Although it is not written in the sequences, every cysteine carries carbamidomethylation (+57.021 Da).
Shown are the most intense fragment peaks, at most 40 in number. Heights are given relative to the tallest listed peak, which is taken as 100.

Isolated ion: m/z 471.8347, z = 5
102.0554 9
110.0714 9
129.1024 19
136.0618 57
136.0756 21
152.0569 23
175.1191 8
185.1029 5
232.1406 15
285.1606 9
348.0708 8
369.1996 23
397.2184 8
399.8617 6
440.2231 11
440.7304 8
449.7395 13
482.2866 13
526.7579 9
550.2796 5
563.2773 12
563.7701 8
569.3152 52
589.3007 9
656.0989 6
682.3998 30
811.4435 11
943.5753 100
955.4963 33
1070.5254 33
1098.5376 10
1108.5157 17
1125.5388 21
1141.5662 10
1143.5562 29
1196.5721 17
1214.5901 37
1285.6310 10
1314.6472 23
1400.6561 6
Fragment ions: y1 +R = 175.1191, y2 +G = 232.1406, y3 +H = 369.1996, y3^2+ = 185.1029, y4 +L = 482.2866, y5 +S = 569.3152, y5^2+ = 285.1606, y6 +I = 682.3998, y7 +E = 811.4435, y8^2+ +S = 449.7395, y9 +G = 955.4963, y10 +D = 1070.5254, y11 +A = 1141.5662, b7^2+ = 440.2231, b9 +YT = 1143.5562, b10 +A = 1214.5901, b11 +A = 1285.6310, b12 +D = 1400.6561, y7-18^2+ = 397.2184, y10-18^2+ = 526.7579, b9-18 = 1125.5388, b9-18^2+ = 563.2773, b9-17^2+ = 563.7701, b10-18 = 1196.5721, immonium E = 102.0554, immonium H = 110.0714, immonium Y = 136.0756
Peptide: KLNDDRHYTAADGSEISLHGR - 99%
Mods: none | Formula: C98H155N33O35 | Monoisotopic mass: 2354.1363 Da | Mass error: +0.3 ppm

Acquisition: Source species: Escherichia coli. Recorded for this sample: strain: chi1488 (minicell-producing); material: minicells (cell poles); extract: anti-GFP pull-down of MS2-GFP-bound RNA, on-bead tryptic digest. The proteins had been digested by trypsin. MS/MS acquired on Q Exactive Plus. The software merged each recognised isotope cluster into one peak at charge 1.